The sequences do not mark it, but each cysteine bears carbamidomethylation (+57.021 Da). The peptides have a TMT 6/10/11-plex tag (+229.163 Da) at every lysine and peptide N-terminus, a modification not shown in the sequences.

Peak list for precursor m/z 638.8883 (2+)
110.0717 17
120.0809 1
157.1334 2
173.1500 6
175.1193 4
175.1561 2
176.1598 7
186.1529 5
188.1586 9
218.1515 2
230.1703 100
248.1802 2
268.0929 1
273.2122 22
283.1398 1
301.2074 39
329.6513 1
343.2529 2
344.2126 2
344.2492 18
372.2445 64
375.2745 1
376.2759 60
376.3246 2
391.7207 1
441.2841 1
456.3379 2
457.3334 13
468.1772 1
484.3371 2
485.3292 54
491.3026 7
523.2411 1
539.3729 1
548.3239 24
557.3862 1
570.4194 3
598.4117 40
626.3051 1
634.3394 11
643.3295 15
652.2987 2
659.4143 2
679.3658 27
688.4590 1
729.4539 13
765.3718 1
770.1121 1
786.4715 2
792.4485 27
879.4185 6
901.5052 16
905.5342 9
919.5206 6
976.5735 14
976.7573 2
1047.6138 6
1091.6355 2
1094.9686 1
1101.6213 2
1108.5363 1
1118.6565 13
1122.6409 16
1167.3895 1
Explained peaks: 230.1703 = whole tag, 273.2122 = a1, 301.2074 = b1, 344.2492 = a2, 372.2445 = b2, 376.2759 = y1, 457.3334 = a3, 485.3292 = b3, 491.3026 = y2, 548.3239 = y3, 570.4194 = a4, 598.4117 = b4, 679.3658 = y4, 729.4539 = b5, 786.4715 = b6, 792.4485 = y5, 901.5052 = b7, 905.5342 = y6, 976.5735 = y7
Peptide call: AAILMGDK
Confidence: 99%
Mods: only the fixed ones; Molecular formula: C51[13C]8H103N11[15N]2O15S; Mass error: -0.5 ppm; Cleavages seen: 7 of 7; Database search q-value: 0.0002; Measured neutral mass: 1275.762 Da; Peptide ends: one end was not made by the enzyme

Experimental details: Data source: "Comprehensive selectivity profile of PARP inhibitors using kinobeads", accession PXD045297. This one is from Homo sapiens. Recorded for this sample: material: lysate mix of HEK293, K-562, HepG2 cells and placenta; method: kinobeads pull-down, TMT labelled. Protease used: trypsin.